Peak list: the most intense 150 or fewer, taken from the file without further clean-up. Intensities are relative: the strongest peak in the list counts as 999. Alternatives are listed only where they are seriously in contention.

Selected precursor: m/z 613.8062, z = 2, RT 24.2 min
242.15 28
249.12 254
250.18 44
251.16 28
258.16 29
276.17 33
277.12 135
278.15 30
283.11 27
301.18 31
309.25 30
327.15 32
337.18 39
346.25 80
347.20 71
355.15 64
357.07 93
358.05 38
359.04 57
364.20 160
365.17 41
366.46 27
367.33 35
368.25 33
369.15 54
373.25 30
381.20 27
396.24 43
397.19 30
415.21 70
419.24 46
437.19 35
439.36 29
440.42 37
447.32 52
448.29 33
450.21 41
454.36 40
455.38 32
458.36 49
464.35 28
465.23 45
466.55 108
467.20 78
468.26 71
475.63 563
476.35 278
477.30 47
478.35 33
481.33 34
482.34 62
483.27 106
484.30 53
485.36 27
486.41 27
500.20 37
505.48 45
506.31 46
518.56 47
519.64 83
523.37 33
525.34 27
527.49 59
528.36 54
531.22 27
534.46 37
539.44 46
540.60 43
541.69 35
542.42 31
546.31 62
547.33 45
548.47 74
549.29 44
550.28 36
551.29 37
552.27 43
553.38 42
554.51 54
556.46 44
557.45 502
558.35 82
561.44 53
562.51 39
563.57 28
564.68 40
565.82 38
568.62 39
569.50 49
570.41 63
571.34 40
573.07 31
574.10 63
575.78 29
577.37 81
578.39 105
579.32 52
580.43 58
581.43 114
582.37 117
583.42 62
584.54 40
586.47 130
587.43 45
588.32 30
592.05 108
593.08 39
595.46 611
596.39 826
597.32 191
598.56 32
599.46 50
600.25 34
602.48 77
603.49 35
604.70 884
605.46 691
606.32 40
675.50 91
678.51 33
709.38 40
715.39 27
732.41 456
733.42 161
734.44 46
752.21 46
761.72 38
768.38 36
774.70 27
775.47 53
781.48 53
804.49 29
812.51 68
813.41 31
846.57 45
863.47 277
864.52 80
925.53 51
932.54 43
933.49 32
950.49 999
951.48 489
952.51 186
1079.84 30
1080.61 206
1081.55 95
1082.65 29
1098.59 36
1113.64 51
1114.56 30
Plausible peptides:
#1 IYSMGAEKAEK (99%)
PTMs: none | Chemical formula: C53H87N13O18S | Theoretical neutral mass: 1225.6013 Da | Precursor error: -2.8 ppm | Matched intensity: 36% | Backbone bonds with an ion: 7 of 10 | Organism: Clostridioides difficile | Measured neutral mass: 1225.598 Da
Fragment annotation: 950.49 y9, 604.70 parent-H2O²⁺, 475.63 y9²⁺, 557.45 y10²⁺, 732.41 y7, 863.47 y8, 249.12 a2, 1080.61 b10, 733.42 y7 M+1, 364.20 b3, 277.12 b2, 1081.55 b10 M+1, 675.50 y6, 864.52 y8 M+1, 346.25 b3-H2O, 1113.64 y10, 552.27 b5, 365.17 b3 M+1, 276.17 y2, 1114.56 y10 M+1

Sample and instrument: The sample was sourced from Clostridioides difficile 630. Sample conditions: strain: 630Δerm; material: cells; extract: cytosolic protein fraction; medium: brain heart infusion (BHI) complex medium; time: late exponential phase; internal standard: 15N-labelled cells grown on 15N-CDCM. Proteins were subjected to digestion with trypsin. Peptides were fragmented with CID and the spectra were recorded on LTQ Orbitrap Velos. The fragment scans are low resolution (about ±0.5 m/z).